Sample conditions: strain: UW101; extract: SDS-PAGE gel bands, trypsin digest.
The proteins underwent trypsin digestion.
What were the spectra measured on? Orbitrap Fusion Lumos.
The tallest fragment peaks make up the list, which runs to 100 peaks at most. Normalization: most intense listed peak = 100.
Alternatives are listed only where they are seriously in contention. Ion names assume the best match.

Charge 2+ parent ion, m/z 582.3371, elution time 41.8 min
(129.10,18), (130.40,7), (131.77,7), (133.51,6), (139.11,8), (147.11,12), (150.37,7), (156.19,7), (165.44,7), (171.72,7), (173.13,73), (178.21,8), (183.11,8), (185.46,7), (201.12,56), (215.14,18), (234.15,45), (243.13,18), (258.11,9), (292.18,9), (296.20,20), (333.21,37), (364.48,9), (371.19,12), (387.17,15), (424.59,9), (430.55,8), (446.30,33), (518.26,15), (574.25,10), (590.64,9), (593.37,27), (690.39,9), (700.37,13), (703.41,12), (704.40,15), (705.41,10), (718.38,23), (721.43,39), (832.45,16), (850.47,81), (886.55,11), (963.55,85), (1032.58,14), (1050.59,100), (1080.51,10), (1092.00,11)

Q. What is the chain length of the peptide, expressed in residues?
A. Length: 10 residues.

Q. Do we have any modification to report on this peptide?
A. No, none to report.

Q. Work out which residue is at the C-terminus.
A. Lysine [K].

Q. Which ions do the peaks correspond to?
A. y(1)-H2O at 129.10, y(1) at 147.11, a(2) at 173.13, b(2)-H2O at 183.11, b(2) at 201.12, internal LE-CO at 215.14, y(2) at 234.15, internal LE at 243.13, internal EQ at 258.11, b(3)-H2O at 296.20, y(3) at 333.21, internal LEQ at 371.19, y(4) at 446.30, internal LEQF at 518.26, y(5) at 593.37, b(6)-H2O at 700.37, y(6)-H2O at 703.41, y(6)-NH3 at 704.40, b(6) at 718.38, y(6) at 721.43, y(7)-H2O at 832.45, y(7) at 850.47, y(8) at 963.55, y(9)-H2O at 1032.58, y(9) at 1050.59

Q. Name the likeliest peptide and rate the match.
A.
* ISLEQFLVSK (prob. 0.99)

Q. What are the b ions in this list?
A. b2 and b6.

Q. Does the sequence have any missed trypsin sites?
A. No, none.

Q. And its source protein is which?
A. Hypothetical lipoprotein (Fjoh_1393, A5FK44), residues 400 to 409.